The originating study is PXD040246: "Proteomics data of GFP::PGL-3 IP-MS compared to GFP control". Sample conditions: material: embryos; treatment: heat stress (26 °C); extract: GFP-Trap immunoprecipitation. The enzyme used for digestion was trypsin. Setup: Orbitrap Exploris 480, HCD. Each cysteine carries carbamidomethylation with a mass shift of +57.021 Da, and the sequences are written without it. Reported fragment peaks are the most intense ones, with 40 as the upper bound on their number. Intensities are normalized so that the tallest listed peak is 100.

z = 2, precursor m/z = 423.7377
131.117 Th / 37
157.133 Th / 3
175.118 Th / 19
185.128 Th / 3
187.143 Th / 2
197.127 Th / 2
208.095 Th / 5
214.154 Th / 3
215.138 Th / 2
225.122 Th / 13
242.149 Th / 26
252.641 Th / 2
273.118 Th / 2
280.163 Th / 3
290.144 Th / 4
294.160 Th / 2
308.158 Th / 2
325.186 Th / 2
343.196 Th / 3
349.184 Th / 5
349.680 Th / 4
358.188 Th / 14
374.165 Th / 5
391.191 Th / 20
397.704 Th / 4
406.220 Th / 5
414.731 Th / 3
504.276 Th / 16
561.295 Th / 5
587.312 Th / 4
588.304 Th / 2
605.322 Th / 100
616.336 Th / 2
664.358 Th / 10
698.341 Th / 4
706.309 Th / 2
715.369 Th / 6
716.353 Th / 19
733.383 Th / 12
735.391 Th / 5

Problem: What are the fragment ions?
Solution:
  175.118 y1 +R
  290.144 y2 +D
  391.191 y3 +T
  504.276 y4 +I
  252.641 y4^2
  605.322 y5 +T
  733.383 y6 +Q
  242.149 b2 +LQ
  343.196 b3 +T
  273.118 y2-NH3
  374.165 y3-NH3
  587.312 y5-H2O
  294.160 y5-H2O^2
  715.369 y6-H2O
  716.353 y6-NH3
  358.188 y6-H2O^2
  225.122 b2-NH3
  325.186 b3-H2O
  214.154 a2
  414.731 precursor-H2O^2
  187.143 int TI-CO
  197.127 int TI-H2O
  215.138 int TI

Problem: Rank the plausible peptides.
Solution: {"LQTITDR": 0.99}

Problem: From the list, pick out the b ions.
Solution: b2 and b3.

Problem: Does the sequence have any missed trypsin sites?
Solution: Zero missed sites.

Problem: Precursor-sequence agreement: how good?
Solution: Referenced to the computed m/z of 423.7376, the error is +0.2 ppm.

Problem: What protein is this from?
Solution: Proteasome component Ecm29 N-terminal domain-containing protein (ecps-1, Q18983), residues 41 to 47.